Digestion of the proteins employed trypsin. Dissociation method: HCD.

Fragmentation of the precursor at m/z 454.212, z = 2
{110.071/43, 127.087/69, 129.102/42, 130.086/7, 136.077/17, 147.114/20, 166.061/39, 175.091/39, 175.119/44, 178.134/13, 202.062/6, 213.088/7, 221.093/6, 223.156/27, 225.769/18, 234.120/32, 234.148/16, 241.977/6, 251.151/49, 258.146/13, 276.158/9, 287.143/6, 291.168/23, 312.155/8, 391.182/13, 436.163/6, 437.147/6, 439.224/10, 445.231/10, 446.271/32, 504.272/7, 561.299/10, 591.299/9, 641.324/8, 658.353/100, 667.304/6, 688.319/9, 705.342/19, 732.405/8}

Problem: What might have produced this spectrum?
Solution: AMNSLDEK
Match probability: 0.99
Competing matches: nothing close

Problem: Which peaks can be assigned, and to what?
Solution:
147.114	y1
276.158	y2
391.182	y3
504.272	y4
591.299	y5
705.342	y6
129.102	y1-H2O
130.086	y1-NH3
258.146	y2-H2O
287.143	y5-H2O^2
688.319	y6-NH3
175.091	a2

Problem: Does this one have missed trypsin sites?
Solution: It has none.

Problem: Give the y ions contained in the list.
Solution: y1, y2, y3, y4, y5 and y6.